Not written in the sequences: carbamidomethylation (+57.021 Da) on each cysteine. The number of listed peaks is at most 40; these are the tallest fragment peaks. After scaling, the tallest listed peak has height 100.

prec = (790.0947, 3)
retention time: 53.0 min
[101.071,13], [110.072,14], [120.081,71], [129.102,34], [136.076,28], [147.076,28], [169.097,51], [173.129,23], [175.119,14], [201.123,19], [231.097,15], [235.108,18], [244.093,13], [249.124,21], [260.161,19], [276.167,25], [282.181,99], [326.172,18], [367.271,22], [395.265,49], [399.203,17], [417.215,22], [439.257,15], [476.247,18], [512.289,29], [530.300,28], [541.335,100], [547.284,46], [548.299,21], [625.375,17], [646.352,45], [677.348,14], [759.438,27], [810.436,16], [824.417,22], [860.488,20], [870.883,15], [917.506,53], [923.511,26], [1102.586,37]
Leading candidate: QDLKPEVILTEGQGTLVAAETR (99%)
Modified residues: none
Error: -1.0 ppm
Bonds covered: 11 of 21
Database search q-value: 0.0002
Source protein: Cytoplasmic 60S subunit biogenesis factor REI1 (REI1, P38344)
Measured neutral mass: 2367.262 Da
Order not shown by the fragments: Q1-D2, L3-V7, I8-E11, G12-Q13, A19-E20
Peak labels:
[101.071,13] "a1", [110.072,14] "?", [120.081,71] "?", [129.102,34] "?", [136.076,28] "?", [147.076,28] "?", [169.097,51] "?", [173.129,23] "?", [175.119,14] "y1", [201.123,19] "?", [231.097,15] "?", [235.108,18] "?", [244.093,13] "b2", [249.124,21] "?", [260.161,19] "?", [276.167,25] "y2", [282.181,99] "?", [326.172,18] "int PEV", [367.271,22] "?", [395.265,49] "?", [399.203,17] "?", [417.215,22] "?", [439.257,15] "int PEVI", [476.247,18] "y4", [512.289,29] "?", [530.300,28] "?", [541.335,100] "?", [547.284,46] "y5", [548.299,21] "?", [625.375,17] "?", [646.352,45] "y6", [677.348,14] "?", [759.438,27] "y7", [810.436,16] "b7", [824.417,22] "?", [860.488,20] "y8", [870.883,15] "?", [917.506,53] "y9", [923.511,26] "?", [1102.586,37] "y11"

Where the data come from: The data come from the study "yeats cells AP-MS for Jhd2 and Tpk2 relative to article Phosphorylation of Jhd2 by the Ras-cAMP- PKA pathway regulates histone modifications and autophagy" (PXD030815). The sample analysed here came from Saccharomyces cerevisiae. The study asks how glucose availability, via the Ras-cAMP-PKA pathway, regulates histone H3K4 trimethylation through phosphorylation of the demethylase Jhd2 by the PKA subunit Tpk2. Affinity purification-mass spectrometry of tagged Jhd2 and Tpk2 from yeast was used to find interacting proteins and to map Jhd2 phosphorylation sites (S321, S340). Sample conditions: material: affinity-purified protein complexes from cell lysate; medium: YPD rich medium; time: grown to OD600 1.0; extract: anti-FLAG or IgG bead affinity purification, on-bead trypsin digest. Cleaved with trypsin. Fragment spectra were generated by HCD and measured on Q Exactive HF.